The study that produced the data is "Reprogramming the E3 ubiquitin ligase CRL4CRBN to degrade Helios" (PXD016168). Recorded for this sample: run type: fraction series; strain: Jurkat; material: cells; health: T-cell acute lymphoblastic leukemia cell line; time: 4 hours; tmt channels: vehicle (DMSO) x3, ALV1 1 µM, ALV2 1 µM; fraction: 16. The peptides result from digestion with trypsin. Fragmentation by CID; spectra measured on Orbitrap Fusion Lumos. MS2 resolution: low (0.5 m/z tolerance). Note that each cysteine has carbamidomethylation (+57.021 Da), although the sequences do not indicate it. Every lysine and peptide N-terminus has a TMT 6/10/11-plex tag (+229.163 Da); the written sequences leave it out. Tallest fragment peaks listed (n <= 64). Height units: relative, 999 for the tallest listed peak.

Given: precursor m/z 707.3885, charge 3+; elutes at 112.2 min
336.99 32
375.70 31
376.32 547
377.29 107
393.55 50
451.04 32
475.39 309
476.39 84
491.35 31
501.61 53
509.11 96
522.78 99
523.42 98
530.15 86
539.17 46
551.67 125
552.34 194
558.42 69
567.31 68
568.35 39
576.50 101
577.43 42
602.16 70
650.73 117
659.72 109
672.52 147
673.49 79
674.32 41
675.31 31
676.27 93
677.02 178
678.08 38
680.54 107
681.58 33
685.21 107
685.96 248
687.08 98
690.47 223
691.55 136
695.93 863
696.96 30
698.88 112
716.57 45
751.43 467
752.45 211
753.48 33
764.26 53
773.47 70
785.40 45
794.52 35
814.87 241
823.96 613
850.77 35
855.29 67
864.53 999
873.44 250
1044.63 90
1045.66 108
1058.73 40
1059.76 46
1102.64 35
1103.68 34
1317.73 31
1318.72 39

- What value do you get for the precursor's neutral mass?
  Take the m/z, subtract 1.00728, multiply what remains by 3, and you get 2119.144 Da.

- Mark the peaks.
  376.32: y1 +K; 475.39: y2 +V; 576.50: y3 +T; 690.47: y4 +N; 751.43: b4; 1044.63: b7 +PPV; 522.78: b7 2+; 551.67: b8 2+ +G; 1317.73: b10 +TD; 659.72: b10 2+; 873.44: b14 2+; 558.42: y3-H2O; 672.52: y4-H2O; 377.29: y1 isotope; 476.39: y2 isotope; 577.43: y3 isotope; 752.45: b4 isotope

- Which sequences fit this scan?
  LCTM[+15.9949]PPVGTDLNTVK
Reliability: 0.99
Competing matches: none found

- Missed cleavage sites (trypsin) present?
  Missed sites: 0.

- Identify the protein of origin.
  Microtubule-actin cross-linking factor 1, isoforms 6/7 (MACF1, O94854), residues 2263 to 2277.

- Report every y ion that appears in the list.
  y1, y2, y3 and y4.